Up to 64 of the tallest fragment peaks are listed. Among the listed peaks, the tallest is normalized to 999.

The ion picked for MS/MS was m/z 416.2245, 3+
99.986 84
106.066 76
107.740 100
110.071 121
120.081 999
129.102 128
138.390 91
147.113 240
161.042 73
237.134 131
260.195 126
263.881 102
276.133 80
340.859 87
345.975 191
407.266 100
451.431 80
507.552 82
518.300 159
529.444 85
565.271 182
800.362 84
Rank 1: VHVGDGFQFLK (99%)
Molecular formula: C59H87N15O15
Calculated monoisotopic mass: 1245.6506 Da
Share of listed intensity explained: 67%
Backbone bonds with an ion: 5 of 10
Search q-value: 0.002
Peak annotations:
147.11	y_1
260.20	y_2
407.27	y_3
237.13	b_2
565.27	b_6
129.10	y_1-H2O
518.30	y_4-NH3
276.13	int. FQ
110.07	H immonium
120.08	F immonium

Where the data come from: Sample from Aspergillus brasiliensis CBS 101740. Shotgun proteomics compared Aspergillus brasiliensis conidia exposed to a high-fluence pulsed-light treatment (xenon lamp) with untreated conidia, to assess molecular alterations such as oxidative damage. Four biological replicates per condition, label-free. The sample: strain: CBS 101740; material: conidia; treatment: pulsed light; dose: 1.24 J/cm2. Proteins were subjected to digestion with trypsin. Which instrument? Q Exactive HF.